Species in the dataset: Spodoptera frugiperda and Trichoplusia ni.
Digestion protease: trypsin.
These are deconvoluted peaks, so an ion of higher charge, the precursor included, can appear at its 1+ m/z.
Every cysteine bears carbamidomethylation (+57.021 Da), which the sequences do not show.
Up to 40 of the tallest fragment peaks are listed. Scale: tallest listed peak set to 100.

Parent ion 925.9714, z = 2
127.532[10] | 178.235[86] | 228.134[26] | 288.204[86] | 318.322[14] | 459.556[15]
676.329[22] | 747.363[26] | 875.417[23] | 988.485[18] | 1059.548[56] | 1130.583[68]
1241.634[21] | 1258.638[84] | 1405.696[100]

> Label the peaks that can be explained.
y2 = 288.204 | y6 = 676.329 | y7 = 747.363 | y8 = 875.417 | y10 = 1059.548 | y11 = 1130.583 | y12 = 1258.638 | y13 = 1405.696 | b3 = 228.134 | y12-NH3 = 1241.634

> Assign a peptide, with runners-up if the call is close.
1) AGVAFFQAAIQAGTDDLR	0.99

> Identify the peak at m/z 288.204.
At m/z 288.204: y2, corresponding to the last 2 residues (LR), charge 1+.

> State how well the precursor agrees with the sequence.
Error in ppm: -2.2 (calculated m/z 925.9734).

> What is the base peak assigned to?
m/z 1405.696 is identified as y13, representing the last 13 residues (FQAAIQAGTDDLR), charge 1+.